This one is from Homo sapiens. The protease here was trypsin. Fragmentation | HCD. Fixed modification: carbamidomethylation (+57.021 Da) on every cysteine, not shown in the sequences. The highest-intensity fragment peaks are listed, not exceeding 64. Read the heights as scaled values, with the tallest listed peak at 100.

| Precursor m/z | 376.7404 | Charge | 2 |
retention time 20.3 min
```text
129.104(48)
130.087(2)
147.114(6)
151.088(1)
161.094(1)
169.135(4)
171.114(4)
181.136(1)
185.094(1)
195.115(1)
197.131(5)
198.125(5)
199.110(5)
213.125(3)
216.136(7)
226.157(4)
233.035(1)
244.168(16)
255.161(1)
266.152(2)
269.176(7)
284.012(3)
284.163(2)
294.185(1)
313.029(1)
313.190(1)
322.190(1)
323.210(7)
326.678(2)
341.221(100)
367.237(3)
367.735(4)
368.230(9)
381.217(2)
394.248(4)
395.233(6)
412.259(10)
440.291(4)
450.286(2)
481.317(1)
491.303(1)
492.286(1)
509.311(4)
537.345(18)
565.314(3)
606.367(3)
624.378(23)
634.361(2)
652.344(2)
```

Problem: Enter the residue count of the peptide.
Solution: The peptide is 7 residues long.

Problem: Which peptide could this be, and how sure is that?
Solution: KSPVPPK (prob. 99%)

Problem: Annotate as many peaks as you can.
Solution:
- y1-H2O, 129.104
- y1-NH3, 130.087
- y1, 147.114
- internal PV-CO, 169.135
- internal SP, 185.094
- internal PP, 195.115
- internal PV, 197.131
- b2-H2O, 198.125
- b2-NH3, 199.110
- b2, 216.136
- y2-H2O, 226.157
- y2, 244.168
- b5(2+), 255.161
- internal SPV-H2O, 266.152
- y5(2+), 269.176
- internal SPV, 284.163
- internal PVP, 294.185
- b3, 313.190
- y3-H2O, 323.210
- y3, 341.221
- precursor-H2O(2+), 367.735
- precursor-NH3(2+), 368.230
- internal SPVP, 381.217
- b4-H2O, 394.248
- b4-NH3, 395.233
- b4, 412.259
- y4, 440.291
- a5, 481.317
- b5-H2O, 491.303
- b5-NH3, 492.286
- b5, 509.311
- y5, 537.345
- b6, 606.367
- y6, 624.378

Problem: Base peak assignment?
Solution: The ion at m/z 341.221 is y3, corresponding to the last 3 residues (PPK), charge 1+.

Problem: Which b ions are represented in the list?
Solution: b2, b3, b4, b5 and b6.

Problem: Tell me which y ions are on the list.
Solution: y1, y2, y3, y4, y5 and y6.

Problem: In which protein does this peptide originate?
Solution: Phosphatase and actin regulator 2 (PHACTR2, O75167), residues 171 to 177.